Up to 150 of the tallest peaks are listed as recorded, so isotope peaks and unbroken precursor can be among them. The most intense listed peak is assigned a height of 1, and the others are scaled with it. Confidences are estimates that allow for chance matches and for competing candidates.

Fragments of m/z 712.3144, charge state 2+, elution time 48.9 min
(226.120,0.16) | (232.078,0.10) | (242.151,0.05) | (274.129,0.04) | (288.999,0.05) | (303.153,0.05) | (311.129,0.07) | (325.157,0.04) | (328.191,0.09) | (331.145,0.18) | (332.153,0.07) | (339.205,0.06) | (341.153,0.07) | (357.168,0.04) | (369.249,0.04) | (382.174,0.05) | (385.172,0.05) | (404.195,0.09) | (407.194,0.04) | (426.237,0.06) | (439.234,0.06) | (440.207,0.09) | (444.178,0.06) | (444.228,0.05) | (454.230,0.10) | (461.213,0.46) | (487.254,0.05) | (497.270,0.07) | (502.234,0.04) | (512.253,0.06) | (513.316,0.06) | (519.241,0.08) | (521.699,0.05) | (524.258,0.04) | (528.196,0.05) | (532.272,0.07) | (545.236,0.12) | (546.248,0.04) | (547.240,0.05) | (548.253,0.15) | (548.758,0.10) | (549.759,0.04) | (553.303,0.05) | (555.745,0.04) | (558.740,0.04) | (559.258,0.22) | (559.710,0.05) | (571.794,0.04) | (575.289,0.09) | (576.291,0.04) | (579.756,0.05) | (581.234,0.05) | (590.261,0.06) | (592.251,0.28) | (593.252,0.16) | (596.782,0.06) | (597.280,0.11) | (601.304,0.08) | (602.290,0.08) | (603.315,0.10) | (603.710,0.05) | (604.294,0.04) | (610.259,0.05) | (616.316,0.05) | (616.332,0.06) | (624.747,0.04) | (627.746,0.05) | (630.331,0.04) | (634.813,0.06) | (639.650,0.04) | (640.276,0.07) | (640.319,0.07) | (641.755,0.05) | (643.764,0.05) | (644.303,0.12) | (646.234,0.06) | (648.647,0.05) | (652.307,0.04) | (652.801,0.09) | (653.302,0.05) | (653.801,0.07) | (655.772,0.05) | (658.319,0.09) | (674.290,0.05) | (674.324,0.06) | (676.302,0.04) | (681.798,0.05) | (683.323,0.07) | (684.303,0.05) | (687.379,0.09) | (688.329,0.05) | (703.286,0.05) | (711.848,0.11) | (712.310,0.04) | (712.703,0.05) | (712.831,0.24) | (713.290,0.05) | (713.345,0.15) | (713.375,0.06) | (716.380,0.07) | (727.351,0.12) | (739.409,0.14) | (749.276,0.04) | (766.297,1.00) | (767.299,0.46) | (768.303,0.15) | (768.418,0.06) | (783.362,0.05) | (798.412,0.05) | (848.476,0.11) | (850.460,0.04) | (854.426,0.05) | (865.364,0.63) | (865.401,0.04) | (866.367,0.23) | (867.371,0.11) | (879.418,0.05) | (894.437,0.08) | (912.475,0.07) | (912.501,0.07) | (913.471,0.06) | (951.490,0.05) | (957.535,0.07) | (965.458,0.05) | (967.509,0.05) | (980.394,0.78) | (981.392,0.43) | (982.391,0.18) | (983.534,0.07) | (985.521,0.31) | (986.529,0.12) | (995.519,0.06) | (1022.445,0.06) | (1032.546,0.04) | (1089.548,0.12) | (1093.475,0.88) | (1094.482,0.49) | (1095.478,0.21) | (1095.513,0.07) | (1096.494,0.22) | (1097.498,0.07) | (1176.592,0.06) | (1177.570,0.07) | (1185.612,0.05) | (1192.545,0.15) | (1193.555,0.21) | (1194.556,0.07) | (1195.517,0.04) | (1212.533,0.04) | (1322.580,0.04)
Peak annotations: 404.20 is y4 | 461.21 is y5 +G | 592.25 is y6 +M | 766.30 is y7 +C(pam) | 865.36 is y8 +V | 980.39 is y9 +D | 1093.48 is y10 +L | 547.24 is y10++ | 1192.55 is y11 +V | 596.78 is y11++ | 232.08 is b2 +GC(pam) | 331.15 is b3 +V | 444.23 is b4 +L | 559.26 is b5 +D | 658.32 is b6 +V | 444.18 is y5-NH3 | 749.28 is y7-NH3 | 640.32 is b6-H2O | 303.15 is a3 | 630.33 is a6 | 712.31 is precursor++ | 502.23 is internal C(pam)VLD | 593.25 is y6 13C | 767.30 is y7 13C | 768.30 is y7 13C2 | 866.37 is y8 13C | 867.37 is y8 13C2 | 981.39 is y9 13C | 982.39 is y9 13C2 | 1094.48 is y10 13C | 1095.48 is y10 13C2 | 1193.56 is y11 13C | 1194.56 is y11 13C2
Candidate sequences:
* GC(pam)VLDVC(pam)MGGGDR (0.99)
Chemical formula: C55H94N18O20S3
Calculated mass: 1422.6054 Da
Mass error: +6.2 ppm
Share of listed intensity explained: 50%
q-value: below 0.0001
Neutral mass: 1422.614 Da
Order not fixed by the main ion series: G1-C2, G10-R13

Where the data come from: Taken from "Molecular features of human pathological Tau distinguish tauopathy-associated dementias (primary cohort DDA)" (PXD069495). In terms of species, the sample is from Homo sapiens. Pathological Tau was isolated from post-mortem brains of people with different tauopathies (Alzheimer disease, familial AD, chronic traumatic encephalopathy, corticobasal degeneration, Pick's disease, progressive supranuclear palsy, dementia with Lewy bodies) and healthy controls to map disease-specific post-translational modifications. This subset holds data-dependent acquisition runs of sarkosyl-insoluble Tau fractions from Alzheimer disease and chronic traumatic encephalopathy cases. The peptides come from proteins digested with trypsin. Spectra were acquired on timsTOF Pro.